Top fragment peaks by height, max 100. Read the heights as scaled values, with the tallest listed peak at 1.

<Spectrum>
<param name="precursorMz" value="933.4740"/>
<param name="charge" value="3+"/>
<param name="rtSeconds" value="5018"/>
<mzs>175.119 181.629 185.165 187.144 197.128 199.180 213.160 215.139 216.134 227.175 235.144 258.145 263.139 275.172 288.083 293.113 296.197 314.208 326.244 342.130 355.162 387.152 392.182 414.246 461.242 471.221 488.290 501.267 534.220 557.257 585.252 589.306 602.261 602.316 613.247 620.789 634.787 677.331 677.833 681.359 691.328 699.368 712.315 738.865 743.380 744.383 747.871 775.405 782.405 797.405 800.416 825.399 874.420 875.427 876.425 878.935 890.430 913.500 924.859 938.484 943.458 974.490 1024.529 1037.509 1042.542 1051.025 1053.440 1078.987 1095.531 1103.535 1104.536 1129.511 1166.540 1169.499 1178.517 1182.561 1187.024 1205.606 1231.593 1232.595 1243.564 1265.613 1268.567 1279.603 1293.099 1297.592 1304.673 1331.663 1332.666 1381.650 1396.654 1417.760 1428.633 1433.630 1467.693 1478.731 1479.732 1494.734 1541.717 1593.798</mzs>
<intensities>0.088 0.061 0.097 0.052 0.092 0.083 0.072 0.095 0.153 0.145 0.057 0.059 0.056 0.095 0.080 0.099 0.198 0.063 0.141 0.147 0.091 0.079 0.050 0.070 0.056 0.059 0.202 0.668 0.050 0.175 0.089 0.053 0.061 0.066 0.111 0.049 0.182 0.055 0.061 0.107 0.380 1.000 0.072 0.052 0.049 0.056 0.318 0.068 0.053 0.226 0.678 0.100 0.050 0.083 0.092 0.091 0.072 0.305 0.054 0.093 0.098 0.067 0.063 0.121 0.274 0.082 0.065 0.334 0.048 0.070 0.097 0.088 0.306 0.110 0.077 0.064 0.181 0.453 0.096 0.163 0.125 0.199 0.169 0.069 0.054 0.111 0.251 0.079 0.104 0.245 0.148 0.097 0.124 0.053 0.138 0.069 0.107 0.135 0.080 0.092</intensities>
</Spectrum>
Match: SKPEDPPSDTDVLIVYELTPTPEQK (confidence 99%)
PTMs: none; Explained intensity: 60%; Backbone bonds with an ion: 15 of 24; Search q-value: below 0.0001; Neutral mass: 2797.400 Da; Order not shown by the fragments: S1-K2, P3-D5, S8-D11, P22-E23, Q24-K25
Explained peaks:
y6+ 699.37
y7+ 800.42
y4+ 501.27
y10+ 1205.61
b13++ 691.33
b14++ 747.87
y8+ 913.50
y9+ 1042.54
y11+ 1304.67
b13+ 1381.65
b15++ 797.41
b12++ 634.79
b5+ 557.26
b12+ 1268.57
b2+ 216.13
int. PED 342.13
int. LI 227.18
int. VLI 326.24
b14+ 1494.73
int. PPSDTD 613.25
b11+ 1169.50
y6-H2O+ 681.36
int. YE 293.11
b17++ 943.46
y12+ 1417.76
int. VL-CO 185.17
int. LT 215.14
y2+ 275.17
b15+ 1593.80
int. LT-H2O 197.13
int. PEQ 355.16
b16++ 878.94
b11++ 585.25
int. LI-CO 199.18
int. VL 213.16
y5+ 602.32
y18++ 1024.53
y2-NH3+ 258.15
int. VY-CO 235.14
int. VY 263.14
y7-H2O+ 782.41
int. LT-CO 187.14
b14-H2O++ 738.87
int. VYE 392.18
Probably mixed in: NGVQAMVEFDSVQSAQR (2+, m/z 933.45): y1+ 175.12, y5+ 589.31, y7+ 775.41, y8+ 890.43, y9+ 1037.51, y10+ 1166.54, b11+ 1178.52, y11+ 1265.61, y12+ 1396.65, y13+ 1467.69

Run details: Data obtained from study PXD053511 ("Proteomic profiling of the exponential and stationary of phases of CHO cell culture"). The origin of the sample is Cricetulus griseus. Recorded for this sample: strain: CHO-K1GS (non-antibody producing); material: cell pellet; medium: CD FortiCHO with 4 mM L-glutamine; treatment: cycloheximide before harvest; dose: 100 µg/ml for 5 min; time: 96 h (exponential phase). The enzyme used for digestion was trypsin. Run on Orbitrap Eclipse, fragmented with HCD.